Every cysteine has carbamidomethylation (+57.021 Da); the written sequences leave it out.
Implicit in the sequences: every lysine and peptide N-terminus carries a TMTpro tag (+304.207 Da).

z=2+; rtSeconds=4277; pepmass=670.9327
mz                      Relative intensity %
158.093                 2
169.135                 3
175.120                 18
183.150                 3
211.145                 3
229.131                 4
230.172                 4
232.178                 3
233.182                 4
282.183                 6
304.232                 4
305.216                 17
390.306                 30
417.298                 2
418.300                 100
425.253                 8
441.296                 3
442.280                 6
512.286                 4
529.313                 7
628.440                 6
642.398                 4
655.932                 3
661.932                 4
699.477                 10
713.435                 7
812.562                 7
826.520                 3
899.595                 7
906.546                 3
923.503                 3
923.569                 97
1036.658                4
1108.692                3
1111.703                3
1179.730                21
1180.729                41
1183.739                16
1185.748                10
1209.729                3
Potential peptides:
#1 LPLAISPVAR 99%
Modified residues: only the fixed ones
Calculated monoisotopic mass: 1339.8512 Da
Error: -0.3 ppm
Intensity explained: 73%
Bonds covered: 7 of 9
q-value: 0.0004
From protein: Tubulin--tyrosine ligase-like protein 12 (Ttll12, Q3UDE2)
Organism: Mus musculus
Precursor neutral mass: 1339.851 Da
Assignments: 418.30 [b1+]; 923.57 [y9+]; 390.31 [a1+]; 175.12 [y1+]; 305.22 [whole tag]; 699.48 [b4+]; 425.25 [y4-NH3+]; 529.31 [y5+]; 899.60 [b6+]; 812.56 [b5+]; 713.44 [y7+]; 628.44 [b3+]; 442.28 [y4+]; 282.18 [int. PLA]; 642.40 [y6+]; 661.93 [prec-H2O++]; 512.29 [y5-NH3+]; 229.13 [y2-NH3+]; 183.15 [int. PL-CO]; 211.15 [int. PL]; 906.55 [y9-NH3+]; 826.52 [y8+]; 158.09 [y1-NH3+]

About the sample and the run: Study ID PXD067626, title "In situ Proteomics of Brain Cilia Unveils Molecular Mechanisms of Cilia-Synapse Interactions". Material from Mus musculus was analysed. Conditions of this sample: extract: streptavidin-enriched biotinylated proteins; fraction: fraction 11. Proteolysis: trypsin. Peptides were fragmented with HCD.